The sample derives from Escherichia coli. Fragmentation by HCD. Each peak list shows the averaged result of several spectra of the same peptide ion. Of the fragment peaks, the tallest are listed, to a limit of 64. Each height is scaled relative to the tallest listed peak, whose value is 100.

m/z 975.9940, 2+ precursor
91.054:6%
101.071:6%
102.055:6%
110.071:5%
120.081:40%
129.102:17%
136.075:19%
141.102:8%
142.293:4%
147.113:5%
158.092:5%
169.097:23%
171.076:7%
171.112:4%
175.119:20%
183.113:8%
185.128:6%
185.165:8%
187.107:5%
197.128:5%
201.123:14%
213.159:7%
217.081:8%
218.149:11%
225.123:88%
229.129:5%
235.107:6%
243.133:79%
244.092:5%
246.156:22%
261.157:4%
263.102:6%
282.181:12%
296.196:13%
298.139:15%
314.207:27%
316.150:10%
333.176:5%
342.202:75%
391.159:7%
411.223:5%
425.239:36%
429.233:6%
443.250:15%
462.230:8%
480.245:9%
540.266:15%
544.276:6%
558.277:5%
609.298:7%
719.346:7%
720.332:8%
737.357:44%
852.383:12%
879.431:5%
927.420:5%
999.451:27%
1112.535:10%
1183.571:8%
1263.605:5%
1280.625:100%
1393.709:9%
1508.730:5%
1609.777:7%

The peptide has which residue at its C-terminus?
R, that is, arginine.

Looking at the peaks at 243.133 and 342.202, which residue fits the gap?
The step is 99.069; valine (V) has residue mass 99.068 and matches it.

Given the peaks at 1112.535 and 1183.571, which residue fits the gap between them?
The interval measures 71.036 and matches alanine (A), residue mass 71.037.

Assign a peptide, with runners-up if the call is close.
- (ac)-SLVTDLPAIFDQFSEAR, 0.99

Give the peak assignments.
175.119 = y1 +R | 246.156 = y2 +A | 462.230 = y4 +SE | 609.298 = y5 +F | 737.357 = y6 +Q | 852.383 = y7 +D | 999.451 = y8 +F | 1112.535 = y9 +I | 1183.571 = y10 +A | 1280.625 = y11 +P | 1393.709 = y12 +L | 1508.730 = y13 +D | 1609.777 = y14 +T | 243.133 = b2 +(ac)-SL | 342.202 = b3 +V | 443.250 = b4 +T | 558.277 = b5 +D | 158.092 = y1-17 | 229.129 = y2-17 | 719.346 = y6-18 | 720.332 = y6-17 | 1263.605 = y11-17 | 225.123 = b2-18 | 425.239 = b4-18 | 540.266 = b5-18 | 102.055 = a1 | 314.207 = a3 | 141.102 = int(PA-28) | 169.097 = int(PA) | 183.113 = int(VT-18) | 185.128 = int(AI) | 185.165 = int(LV-28) | 201.123 = int(VT) | 213.159 = int(LV) | 217.081 = int(TD) | 235.107 = int(FS) | 244.092 = int(DQ) | 261.157 = int(IF) | 263.102 = int(FD) | 282.181 = int(LPA) | 298.139 = int(VTD-18) | 316.150 = int(VTD) | 391.159 = int(FDQ) | 429.233 = int(LVTD) | 544.276 = int(PAIFD) | 101.071 = imm(Q) | 120.081 = imm(F)

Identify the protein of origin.
Putative dehydratase subunit YjiM (yjiM, P39384), residues 2 to 18.

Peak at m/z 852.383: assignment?
What appears at m/z 852.383 is y7, namely the last 7 residues (DQFSEAR), charge 1+.